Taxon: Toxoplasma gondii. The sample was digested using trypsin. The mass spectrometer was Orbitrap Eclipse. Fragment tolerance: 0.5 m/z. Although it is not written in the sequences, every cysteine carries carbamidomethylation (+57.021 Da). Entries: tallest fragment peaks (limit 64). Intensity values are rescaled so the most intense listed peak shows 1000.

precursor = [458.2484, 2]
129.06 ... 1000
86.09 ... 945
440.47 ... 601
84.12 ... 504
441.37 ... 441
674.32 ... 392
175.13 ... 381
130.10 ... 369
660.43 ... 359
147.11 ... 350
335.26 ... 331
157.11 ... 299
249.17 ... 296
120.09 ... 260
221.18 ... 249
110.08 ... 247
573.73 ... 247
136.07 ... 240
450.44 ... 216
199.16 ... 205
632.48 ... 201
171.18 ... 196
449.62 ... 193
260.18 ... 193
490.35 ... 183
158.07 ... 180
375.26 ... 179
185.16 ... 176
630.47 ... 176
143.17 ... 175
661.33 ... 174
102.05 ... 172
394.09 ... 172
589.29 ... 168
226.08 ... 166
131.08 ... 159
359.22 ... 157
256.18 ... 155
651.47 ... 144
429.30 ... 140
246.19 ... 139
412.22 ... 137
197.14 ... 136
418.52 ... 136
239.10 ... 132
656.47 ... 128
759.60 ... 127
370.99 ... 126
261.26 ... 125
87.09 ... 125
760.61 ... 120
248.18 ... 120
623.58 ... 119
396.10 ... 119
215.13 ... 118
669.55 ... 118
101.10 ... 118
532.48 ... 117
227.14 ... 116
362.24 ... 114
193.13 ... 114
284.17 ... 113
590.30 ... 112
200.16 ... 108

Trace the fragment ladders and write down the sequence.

For precursor m/z 458.2484 and charge 2+: neutral mass 914.482 Da.

Series: y; read from: C-terminus; start: water plus a proton (19.018):
y1 175.13: +156.11 = R
y2 246.19: +71.06 = A
y3 375.26: +129.07 = E
y4 490.35: +115.09 = D
y5 589.29: +98.94 = V
y6 660.43: +71.14 = A
y7 759.60: +99.17 = V
From the final y ion to the full peptide (MH+): 155.89 = a gap (could be R, or G + V, in either order)

b series (read from the N-terminus; start 1.007, a proton):
b(n) 157.11: +156.10 = a gap (could be R, or G + V, in either order)
b(n) 256.18: +99.07 = V

Partial sequence: <gap 156.10>VAVDEAR.

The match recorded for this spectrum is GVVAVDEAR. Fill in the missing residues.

156.10: GV, 156.090 by calculation
Calculated mass 914.482 Da; observed 914.482 Da.

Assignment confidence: near certain, 99%
Identified fragments: y(1) = 175.13, y(2) = 246.19, y(3) = 375.26, y(4) = 490.35, y(5) = 589.29, y(6) = 660.43, y(7) = 759.60, b(2) = 157.11, b(3) = 256.18, a(2) = 129.06, y(6) 13C = 661.33